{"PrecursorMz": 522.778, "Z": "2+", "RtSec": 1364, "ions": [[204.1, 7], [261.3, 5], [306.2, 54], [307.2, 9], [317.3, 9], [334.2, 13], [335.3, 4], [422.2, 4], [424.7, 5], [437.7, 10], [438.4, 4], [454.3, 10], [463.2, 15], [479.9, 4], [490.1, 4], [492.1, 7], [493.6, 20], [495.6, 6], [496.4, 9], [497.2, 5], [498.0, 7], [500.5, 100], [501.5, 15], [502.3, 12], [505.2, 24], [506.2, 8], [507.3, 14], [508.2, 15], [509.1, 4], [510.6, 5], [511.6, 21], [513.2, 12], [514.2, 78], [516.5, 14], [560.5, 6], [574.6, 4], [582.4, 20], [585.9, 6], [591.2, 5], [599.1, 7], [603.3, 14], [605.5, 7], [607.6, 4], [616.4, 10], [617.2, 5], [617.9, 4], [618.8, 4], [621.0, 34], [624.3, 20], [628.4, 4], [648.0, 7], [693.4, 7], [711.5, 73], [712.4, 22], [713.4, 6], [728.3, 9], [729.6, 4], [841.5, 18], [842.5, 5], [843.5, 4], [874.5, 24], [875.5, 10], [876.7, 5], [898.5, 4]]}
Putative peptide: [Carbamidomethyl]-LYEQHLGK (more likely than not, 80%)
Precursor neutral mass: 1043.541 Da
Identified fragments: y_2 (204.1) | y_3 (317.3) | y_4 (454.3) | y_5 (582.4) | y_6 (711.5) | y_7 (874.5) | b_2 (334.2) | b_3 (463.2) | b_5 (728.3) | b_6 (841.5) | b_7 (898.5) | y_6-H2O (693.4) | a_2 (306.2) | prec-H2O++ (514.2) | y_6 13C (712.4) | b_6 13C (842.5) | y_7 13C (875.5)

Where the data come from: Sample from Mus musculus. Conditions of this sample: strain: C57BL/6J; material: soleus muscle; treatment: hypergravity. Peptides were produced with trypsin as the protease. Recorded on LTQ Orbitrap Elite. Fragment m/z values are accurate only to about 0.5.